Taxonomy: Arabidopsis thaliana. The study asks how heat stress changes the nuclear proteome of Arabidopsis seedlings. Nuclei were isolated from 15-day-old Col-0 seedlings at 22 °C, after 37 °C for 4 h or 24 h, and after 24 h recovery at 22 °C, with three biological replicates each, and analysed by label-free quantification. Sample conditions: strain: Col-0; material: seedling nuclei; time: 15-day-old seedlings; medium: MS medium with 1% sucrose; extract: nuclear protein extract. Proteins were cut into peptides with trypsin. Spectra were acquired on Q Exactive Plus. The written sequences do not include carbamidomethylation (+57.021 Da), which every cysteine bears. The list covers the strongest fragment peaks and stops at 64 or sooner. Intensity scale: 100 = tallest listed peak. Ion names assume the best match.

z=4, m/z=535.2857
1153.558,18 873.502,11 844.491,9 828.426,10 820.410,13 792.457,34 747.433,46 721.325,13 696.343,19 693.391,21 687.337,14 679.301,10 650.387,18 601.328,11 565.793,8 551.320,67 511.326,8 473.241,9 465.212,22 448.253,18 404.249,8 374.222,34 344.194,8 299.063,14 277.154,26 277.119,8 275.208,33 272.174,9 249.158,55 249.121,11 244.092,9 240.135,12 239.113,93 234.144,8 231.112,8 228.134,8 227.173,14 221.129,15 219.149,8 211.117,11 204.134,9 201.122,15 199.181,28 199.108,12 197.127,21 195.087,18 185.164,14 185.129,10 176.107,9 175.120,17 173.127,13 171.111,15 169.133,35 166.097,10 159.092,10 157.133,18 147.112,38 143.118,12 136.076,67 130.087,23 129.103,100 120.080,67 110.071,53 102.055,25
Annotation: y1 +K at 147.112; y2 +K at 275.208; y3 +E at 404.249; y4 +F at 551.320; y5 +V at 650.387; y6 +P at 747.433; y6 2+ at 374.222; b2 +HT at 239.113; b4 +PE at 465.212; b6 +VD at 679.301; b12 2+ at 696.343; y1-H2O at 129.103; y1-NH3 at 130.087; b10-NH3 2+ at 565.793; b12-H2O 2+ at 687.337; a2 at 211.117; PVF internal at 344.194; PVFE internal at 473.241; PVFEK internal at 601.328; immonium E at 102.055; immonium H at 110.071; immonium F at 120.080
Candidate peptides:
* HTPEVDKLLNEDPVFEKK, probability 50%
* HTPEVDKILNEDPVFEKK, probability 50%
Leucine and isoleucine cannot be told apart here.
Measured neutral mass: 2137.114 Da